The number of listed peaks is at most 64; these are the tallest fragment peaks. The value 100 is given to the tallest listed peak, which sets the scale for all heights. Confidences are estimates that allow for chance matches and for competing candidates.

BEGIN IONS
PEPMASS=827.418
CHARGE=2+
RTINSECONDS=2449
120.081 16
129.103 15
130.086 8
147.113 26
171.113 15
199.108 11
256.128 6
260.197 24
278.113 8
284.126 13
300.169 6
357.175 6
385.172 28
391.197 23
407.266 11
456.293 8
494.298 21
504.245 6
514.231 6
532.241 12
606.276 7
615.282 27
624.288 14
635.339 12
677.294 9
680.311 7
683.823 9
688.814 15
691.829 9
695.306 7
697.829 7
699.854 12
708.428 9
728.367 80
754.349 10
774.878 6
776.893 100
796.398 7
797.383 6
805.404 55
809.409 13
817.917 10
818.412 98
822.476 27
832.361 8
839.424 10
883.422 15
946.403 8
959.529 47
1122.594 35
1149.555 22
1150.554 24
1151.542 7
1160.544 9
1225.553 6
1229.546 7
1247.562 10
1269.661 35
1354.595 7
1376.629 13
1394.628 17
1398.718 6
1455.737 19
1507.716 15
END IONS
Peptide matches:
  TPGEFYHNTLSFLK [99%]
Modified residues: none; Chemical formula: C78H112N18O22; Backbone bonds with an ion: 12 of 13; Observed mass: 1652.821 Da; Order not fixed by the main ion series: T9-L10
Fragment annotation: 120.081 immonium F | 129.103 y1-H2O+ | 130.086 y1-NH3+ | 147.113 y1+ | 171.113 a2+ | 199.108 b2+ | 256.128 b3+ | 260.197 y2+ | 284.126 int(PGE) | 357.175 a4+ | 385.172 b4+ | 407.266 y3+ | 494.298 y4+ | 504.245 a5+ | 514.231 b5-H2O+ | 532.241 b5+ | 615.282 b11-H2O++ | 624.288 b11++ | 635.339 y10++ | 677.294 b6-H2O+ | 688.814 b12-H2O++ | 695.306 b6+ | 697.829 b12++ | 699.854 y11++ | 708.428 y6+ | 728.367 y12++ | 776.893 y13++ | 818.412 prec-H2O++ | 822.476 y7+ | 832.361 b7+ | 946.403 b8+ | 959.529 y8+ | 1122.594 y9+ | 1160.544 b10+ | 1229.546 b11-H2O+ | 1247.562 b11+ | 1269.661 y10+ | 1376.629 b12-H2O+ | 1394.628 b12+ | 1398.718 y11+ | 1455.737 y12+ | 1507.716 b13+

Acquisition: Conditions of this sample: run type: standard. Fragmented by HCD. Material: synthetic peptides.